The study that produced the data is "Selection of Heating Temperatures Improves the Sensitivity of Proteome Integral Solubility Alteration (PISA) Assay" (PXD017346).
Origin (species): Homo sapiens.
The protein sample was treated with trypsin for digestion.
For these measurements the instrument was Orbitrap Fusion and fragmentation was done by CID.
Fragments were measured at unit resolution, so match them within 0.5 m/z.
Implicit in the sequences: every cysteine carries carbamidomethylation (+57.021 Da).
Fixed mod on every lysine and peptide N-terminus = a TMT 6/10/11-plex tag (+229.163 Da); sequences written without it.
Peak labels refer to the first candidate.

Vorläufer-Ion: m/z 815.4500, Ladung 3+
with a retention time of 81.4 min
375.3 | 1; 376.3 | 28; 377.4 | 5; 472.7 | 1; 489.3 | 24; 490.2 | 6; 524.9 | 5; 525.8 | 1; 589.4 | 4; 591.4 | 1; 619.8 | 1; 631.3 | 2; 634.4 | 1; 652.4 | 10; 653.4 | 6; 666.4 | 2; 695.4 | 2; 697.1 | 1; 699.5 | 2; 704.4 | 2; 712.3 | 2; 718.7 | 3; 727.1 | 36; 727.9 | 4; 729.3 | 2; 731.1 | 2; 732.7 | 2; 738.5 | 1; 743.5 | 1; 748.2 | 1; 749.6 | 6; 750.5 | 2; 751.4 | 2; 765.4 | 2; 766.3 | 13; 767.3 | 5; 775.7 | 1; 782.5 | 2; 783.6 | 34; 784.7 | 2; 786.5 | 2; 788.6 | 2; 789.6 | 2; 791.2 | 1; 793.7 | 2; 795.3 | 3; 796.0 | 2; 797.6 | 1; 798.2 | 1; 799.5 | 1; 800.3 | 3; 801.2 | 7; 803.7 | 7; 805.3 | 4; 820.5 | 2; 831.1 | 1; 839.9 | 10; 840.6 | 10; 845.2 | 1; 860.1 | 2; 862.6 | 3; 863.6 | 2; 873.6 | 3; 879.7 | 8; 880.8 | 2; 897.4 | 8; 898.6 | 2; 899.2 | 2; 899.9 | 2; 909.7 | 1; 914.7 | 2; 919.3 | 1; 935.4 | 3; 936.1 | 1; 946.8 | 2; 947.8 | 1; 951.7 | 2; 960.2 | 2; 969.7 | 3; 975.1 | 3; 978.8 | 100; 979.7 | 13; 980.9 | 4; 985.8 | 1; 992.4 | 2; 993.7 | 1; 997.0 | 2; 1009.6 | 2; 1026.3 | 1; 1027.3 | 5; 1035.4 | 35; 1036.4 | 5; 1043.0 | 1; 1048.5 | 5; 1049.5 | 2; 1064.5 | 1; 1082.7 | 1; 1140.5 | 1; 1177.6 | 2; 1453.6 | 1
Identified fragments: 978.8 [b15²⁺], 727.1 [b11²⁺], 1035.4 [b16²⁺], 783.6 [b12²⁺], 376.3 [y1], 489.3 [y2], 766.3 [y4], 839.9 [b13²⁺], 652.4 [y3], 490.2 [y2 isotope], 524.9 [b8²⁺], 767.3 [y4 isotope], 1048.5 [b8], 377.4 [y1 isotope], 589.4 [b9²⁺], 935.4 [b7], 862.6 [y5-NH3], 1177.6 [b9], 1049.5 [b8 isotope]
Putative IDs:
1. STTTAEDIEQFLLNYLK [high, 99%]
Monoisotopic mass: 2443.3252 Da | Precursor mass error: +1.2 ppm | Matched intensity: 62% | Bonds covered: 9 of 16 | Species: Homo sapiens | Residues whose order the peaks leave open: S1-D7, Q10-F11